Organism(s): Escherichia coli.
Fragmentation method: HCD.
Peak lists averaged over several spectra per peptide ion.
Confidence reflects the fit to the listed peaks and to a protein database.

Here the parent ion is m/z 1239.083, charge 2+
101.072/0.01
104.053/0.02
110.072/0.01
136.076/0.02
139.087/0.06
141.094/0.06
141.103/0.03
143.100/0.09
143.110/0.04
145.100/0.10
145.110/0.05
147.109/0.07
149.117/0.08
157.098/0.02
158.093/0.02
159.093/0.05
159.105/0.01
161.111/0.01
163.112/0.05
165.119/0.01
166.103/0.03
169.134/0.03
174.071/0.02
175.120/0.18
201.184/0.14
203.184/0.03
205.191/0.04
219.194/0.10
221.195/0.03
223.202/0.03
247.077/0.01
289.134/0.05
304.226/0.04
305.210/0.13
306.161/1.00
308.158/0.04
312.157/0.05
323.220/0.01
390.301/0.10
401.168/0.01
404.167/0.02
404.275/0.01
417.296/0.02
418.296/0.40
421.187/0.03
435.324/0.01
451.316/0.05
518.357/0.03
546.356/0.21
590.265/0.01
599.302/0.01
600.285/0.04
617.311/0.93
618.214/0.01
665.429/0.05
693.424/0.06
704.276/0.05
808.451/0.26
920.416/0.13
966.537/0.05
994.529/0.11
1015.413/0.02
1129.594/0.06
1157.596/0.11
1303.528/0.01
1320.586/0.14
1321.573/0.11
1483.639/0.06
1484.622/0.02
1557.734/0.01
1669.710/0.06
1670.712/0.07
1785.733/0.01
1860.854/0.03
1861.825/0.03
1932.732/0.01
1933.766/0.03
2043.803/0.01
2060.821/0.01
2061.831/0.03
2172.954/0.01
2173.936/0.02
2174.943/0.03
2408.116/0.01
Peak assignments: y1 +R = 175.120 | y2 +M = 306.161 | y3 +D = 421.187 | y5 +PV = 617.311 | y8 +STD = 920.416 | y12 = 1320.586 | y13 +Y = 1483.639 | y14 +W = 1669.710 | b1 +(+304.21)-I = 418.296 | b2 +Q = 546.356 | b3 +F = 693.424 | b4 +D = 808.451 | b5 +W = 994.529 | b6 +Y = 1157.596 | b10 = 1557.734 | b13 +STD = 1860.854 | y1-17 = 158.093 | y2-17 = 289.134 | y3-17 = 404.167 | y5-18 = 599.302 | y5-17 = 600.285 | a1 = 390.301 | a2 = 518.357 | a3 = 665.429 | a5 = 966.537 | a6 = 1129.594 | internal-DM = 247.077 | internal-DPV = 312.157 | internal-PTSD = 401.168 | imm. Q = 101.072 | imm. M = 104.053 | imm. Y = 136.076 | imm. W = 159.093 | cleaved tag = 305.210 | y12 13C = 1321.573 | y13 13C = 1484.622 | y14 13C = 1670.712
Match: (+304.21)-IQFDWYPTSDSTDPVDMR - very strong
Monoisotopic mass: 2476.1523 Da
Intensity explained: 74%
Bonds covered: 11 of 17
Order taken from the database: P7-D10, S11-D13, P14-V15